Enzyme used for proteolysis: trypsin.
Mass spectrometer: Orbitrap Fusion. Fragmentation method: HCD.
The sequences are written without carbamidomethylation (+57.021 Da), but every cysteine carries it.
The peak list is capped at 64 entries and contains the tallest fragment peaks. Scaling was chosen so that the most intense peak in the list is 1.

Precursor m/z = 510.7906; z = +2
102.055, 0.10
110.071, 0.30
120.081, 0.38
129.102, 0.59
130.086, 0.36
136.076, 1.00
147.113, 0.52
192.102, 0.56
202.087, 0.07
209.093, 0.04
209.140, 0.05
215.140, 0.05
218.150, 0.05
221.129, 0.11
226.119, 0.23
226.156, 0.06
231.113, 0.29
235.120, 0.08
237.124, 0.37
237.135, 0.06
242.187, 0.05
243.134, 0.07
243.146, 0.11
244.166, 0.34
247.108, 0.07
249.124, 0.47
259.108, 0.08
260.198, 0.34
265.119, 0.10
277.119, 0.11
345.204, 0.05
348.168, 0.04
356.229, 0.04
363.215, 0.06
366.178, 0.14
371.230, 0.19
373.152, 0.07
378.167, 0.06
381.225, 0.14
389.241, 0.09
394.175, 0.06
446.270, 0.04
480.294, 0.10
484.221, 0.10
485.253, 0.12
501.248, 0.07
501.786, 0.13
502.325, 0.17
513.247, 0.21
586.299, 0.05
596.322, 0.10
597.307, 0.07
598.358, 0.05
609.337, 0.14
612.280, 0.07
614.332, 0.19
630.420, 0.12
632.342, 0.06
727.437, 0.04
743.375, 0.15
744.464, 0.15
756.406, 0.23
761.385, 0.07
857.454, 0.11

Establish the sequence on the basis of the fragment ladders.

The neutral mass of the precursor (m/z 510.7906, 2+) is 1019.567 Da.

y ladder from the C-terminus, baseline water + proton = 19.018:
y1 147.113: +128.095 = K
y2 260.198: +113.085 = L/I
y3 389.241: +129.043 = E
y4 502.325: +113.084 = L/I
y5 630.420: +128.095 = K
y6 744.464: +114.044 = N
Delta mass, final y ion to intact peptide (MH+): 276.11 = tentatively E + F, order unknown

b-ion ladder, read starting at the N-terminus, from a single proton (1.007):
b2 277.119: +276.112 = tentatively E + F, order unknown
b ion 632.342: +355.223 = unidentified residues
b ion 761.385: +129.043 = E
Beyond the last b ion, up to the whole peptide (MH+, less water): 241.18 = tentatively K + L/I, order unknown

The steps fix [gap 276.112]NKLELK, where a mass stands for residues that they leave open. L is written for L/I.

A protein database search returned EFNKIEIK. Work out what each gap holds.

EF accounts for the 276.112 gap (calc. 276.111).
The peptide's calculated mass is 1019.565 Da.

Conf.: 0.99
Ion assignments: 129.102: y1-H2O; 147.113: y1; 249.124: a2; 120.081: Imm-F; 130.086: y1-NH3; 260.198: y2; 371.230: y3-H2O; 614.332: b5-H2O; 502.325: y4; 744.464: y6; 743.375: b6-H2O; 501.786: precursor-H2O²⁺; 630.420: y5; 277.119: b2; 102.055: a1; 389.241: y3; 259.108: b2-H2O; 373.152: b3-H2O; 501.248: b4-H2O; 761.385: b6; 632.342: b5; 242.187: y2-H2O; 356.229: internal-NKI; 727.437: y6-NH3; 446.270: y7²⁺